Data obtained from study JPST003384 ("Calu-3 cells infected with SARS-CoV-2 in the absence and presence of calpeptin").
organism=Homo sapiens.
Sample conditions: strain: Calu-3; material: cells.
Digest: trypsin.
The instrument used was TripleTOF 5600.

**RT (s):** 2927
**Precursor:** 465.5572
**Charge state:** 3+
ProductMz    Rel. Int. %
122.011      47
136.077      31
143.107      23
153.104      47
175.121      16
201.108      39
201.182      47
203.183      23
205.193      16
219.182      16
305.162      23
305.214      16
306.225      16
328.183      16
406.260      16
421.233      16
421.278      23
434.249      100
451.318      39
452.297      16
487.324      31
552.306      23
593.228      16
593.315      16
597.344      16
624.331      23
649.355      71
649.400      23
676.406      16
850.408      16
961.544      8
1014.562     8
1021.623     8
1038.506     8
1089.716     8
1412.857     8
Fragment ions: [(175.121, "y1 +R"), (552.306, "y4 +MVF"), (649.355, "y5 +P"), (434.249, "b1 +(+304.21)-E"), (305.162, "y2-NH3"), (406.260, "a1"), (136.077, "Y immonium"), (305.214, "tag ion")]
What it could be:
1. (+304.21)-EYC(+45.99)PMVFR (fairly confident, 95%)
PTMs: an iTRAQ 8-plex tag on the N-terminus and methylthio (MMTS) blocking on C3
Chemical formula: C55[13C]7H95N14[15N]O15S3
Theoretical neutral mass: 1393.6499 Da
Share of listed intensity explained: 34%
Cleavages seen: 4 of 7
Measured neutral mass: 1393.650 Da